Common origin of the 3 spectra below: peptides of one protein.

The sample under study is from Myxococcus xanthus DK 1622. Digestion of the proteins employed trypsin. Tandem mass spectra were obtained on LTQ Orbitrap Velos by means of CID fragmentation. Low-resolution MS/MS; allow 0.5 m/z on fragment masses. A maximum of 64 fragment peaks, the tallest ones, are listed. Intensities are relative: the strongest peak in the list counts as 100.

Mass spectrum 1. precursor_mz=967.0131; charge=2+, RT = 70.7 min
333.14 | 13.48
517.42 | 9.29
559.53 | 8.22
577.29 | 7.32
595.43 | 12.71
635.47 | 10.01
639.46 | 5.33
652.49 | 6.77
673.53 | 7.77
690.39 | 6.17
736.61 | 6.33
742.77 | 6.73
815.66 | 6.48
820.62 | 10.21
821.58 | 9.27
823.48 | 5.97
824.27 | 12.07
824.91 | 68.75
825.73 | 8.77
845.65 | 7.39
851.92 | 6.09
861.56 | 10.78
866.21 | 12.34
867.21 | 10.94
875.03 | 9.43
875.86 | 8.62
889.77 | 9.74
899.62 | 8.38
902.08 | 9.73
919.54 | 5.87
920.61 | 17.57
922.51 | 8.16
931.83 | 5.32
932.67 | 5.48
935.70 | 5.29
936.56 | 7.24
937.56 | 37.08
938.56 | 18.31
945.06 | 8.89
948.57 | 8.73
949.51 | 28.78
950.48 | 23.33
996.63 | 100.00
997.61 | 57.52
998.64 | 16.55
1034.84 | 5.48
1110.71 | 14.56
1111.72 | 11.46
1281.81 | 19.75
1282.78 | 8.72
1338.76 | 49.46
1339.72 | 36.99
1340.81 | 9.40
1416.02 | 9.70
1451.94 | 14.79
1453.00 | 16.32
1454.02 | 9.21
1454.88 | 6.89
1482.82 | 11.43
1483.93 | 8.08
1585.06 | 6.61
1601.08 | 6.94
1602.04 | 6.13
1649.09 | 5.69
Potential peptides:
#1 SPTPVLGGNNPPENLIGTR - 0.99
Peak annotations: y9 (996.63); y16^2 (824.91); y9 isotope (997.61); y13 (1338.76); b10 (937.56); y13 isotope (1339.72); y12 (1281.81); b10 isotope (938.56); b10-17 (920.61); y14 isotope (1453.00); y14 (1451.94); y10 (1110.71); y3 (333.14); b6 (595.43); y17-18^2 (866.21); y10 isotope (1111.72); b7-17 (635.47); y17^2 (875.03); y12 isotope (1282.78); y8 (899.62); y5 (559.53); y6 (673.53); b6-18 (577.29); b16 (1601.08); b7 (652.49); y16-18^2 (815.66); b16 isotope (1602.04); b9 (823.48); b10-18 (919.54)

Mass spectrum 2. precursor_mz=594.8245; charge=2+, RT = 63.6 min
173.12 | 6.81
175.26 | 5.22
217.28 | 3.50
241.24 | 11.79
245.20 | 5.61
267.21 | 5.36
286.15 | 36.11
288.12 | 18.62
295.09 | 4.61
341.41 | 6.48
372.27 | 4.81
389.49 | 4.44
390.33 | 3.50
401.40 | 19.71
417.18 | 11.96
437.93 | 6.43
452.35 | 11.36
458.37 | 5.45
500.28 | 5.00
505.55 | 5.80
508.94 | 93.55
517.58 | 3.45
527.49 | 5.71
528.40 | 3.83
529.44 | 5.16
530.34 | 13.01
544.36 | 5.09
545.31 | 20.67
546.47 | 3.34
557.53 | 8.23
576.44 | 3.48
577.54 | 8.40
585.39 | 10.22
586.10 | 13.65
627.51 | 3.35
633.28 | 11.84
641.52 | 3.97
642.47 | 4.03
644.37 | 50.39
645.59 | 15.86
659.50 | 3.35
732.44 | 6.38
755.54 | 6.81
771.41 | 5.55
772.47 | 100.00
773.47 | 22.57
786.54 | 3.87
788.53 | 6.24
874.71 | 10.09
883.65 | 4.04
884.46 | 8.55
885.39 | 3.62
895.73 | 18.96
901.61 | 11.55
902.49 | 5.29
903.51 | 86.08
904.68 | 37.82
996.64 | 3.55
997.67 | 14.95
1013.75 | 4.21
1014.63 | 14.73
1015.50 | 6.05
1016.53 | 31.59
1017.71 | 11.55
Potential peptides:
#1 TALMQNELIR - 0.99
Peak annotations: y6 (772.47); y8^2 (508.94); y7 (903.51); y5 (644.37); y7 isotope (904.68); b3 (286.15); y8 (1016.53); y6 isotope (773.47); b5 (545.31); y3 (401.40); y2 (288.12); b9 (1014.63); precursor-18^2 (586.10); y4 (530.34); b4 (417.18); b8 (901.61); y8 isotope (1017.71); y7^2 (452.35); b8-17 (884.46); b2 (173.12); b9 isotope (1015.50); b7-17 (771.41); b8 isotope (902.49); y1 (175.26); y9^2 (544.36); b9-18 (996.64); b5 isotope (546.47)

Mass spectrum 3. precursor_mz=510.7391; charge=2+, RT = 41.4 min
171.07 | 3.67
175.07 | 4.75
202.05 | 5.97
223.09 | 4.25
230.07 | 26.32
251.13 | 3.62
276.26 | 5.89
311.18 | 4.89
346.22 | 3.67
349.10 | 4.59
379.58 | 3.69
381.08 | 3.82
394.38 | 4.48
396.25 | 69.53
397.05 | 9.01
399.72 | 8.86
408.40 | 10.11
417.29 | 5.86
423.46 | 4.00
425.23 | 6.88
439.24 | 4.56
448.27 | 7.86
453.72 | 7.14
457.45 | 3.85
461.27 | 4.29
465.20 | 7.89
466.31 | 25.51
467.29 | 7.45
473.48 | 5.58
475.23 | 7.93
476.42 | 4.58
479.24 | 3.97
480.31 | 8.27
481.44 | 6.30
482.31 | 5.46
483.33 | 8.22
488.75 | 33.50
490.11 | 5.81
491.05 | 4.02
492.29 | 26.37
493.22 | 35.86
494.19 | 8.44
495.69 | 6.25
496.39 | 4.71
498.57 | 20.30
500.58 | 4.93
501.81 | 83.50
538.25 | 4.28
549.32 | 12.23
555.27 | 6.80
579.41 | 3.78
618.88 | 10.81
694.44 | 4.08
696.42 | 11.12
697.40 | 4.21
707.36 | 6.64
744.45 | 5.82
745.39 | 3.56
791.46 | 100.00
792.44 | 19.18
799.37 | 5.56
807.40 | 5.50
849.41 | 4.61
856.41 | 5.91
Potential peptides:
#1 NDPDIYQR - 0.99
Peak annotations: y6 (791.46); precursor-18^2 (501.81); y6^2 (396.25); b2 (230.07); y3 (466.31); y6 isotope (792.44); y3-18 (448.27); y3 isotope (467.29); b4-17 (425.23); b5 (555.27); a2 (202.05); y1 (175.07); b5-17 (538.25); y5 (694.44); y4 (579.41)

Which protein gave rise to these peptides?
DUF1302 domain-containing protein (MXAN_2659, Q1D8Z5).

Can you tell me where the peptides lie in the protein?
TALMQNELIR (192-201), NDPDIYQR (275-282), SPTPVLGGNNPPENLIGTR (404-422).

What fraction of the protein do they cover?
Sequence coverage: 37/511 residues, 7%.